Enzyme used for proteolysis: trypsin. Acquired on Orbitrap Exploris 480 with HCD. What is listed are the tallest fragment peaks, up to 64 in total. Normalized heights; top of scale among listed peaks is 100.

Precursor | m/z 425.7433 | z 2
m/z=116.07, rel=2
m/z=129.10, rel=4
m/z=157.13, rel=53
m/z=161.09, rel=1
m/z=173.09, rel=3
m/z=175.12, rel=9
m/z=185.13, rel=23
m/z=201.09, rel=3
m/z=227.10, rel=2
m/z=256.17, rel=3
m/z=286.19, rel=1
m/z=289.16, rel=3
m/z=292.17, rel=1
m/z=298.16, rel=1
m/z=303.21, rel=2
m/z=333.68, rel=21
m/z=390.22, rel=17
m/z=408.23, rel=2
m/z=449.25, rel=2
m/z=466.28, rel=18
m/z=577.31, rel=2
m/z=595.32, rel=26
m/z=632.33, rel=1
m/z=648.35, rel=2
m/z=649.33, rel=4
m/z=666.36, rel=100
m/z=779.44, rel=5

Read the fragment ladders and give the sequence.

Precursor record: m/z 425.7433 | charge 2+ | neutral mass 849.472 Da.

In the y series, reading runs from the C-terminus and begins at water plus a proton (19.018):
y1 175.12: +156.10 = R
y2 303.21: +128.09 = K
y3 466.28: +163.07 = Y
y4 595.32: +129.04 = E
y5 666.36: +71.04 = A
y6 779.44: +113.08 = L/I
Remaining mass between the last y ion and MH+: 71.04 = A

b ions, from the N-terminus, starting at a proton (1.007):
b2 185.13: +184.12 = a mass that would fit A + L/I
b3 256.17: +71.04 = A

The matched peptide is ALAEYKR, calculated mass 849.471 Da. Caveat: nothing in these steps tells L from I.

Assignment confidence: 99%
Annotated peaks:
ion	m/z
a2	157.13
int AE-CO	173.09
y1	175.12
b2	185.13
int AE	201.09
b3	256.17
y2-NH3	286.19
y4-H2O 2+	289.16
int YK	292.17
y4 2+	298.16
y2	303.21
y5 2+	333.68
y6 2+	390.22
y3-NH3	449.25
y3	466.28
y4-H2O	577.31
y4	595.32
y5-H2O	648.35
y5-NH3	649.33
y5	666.36
y6	779.44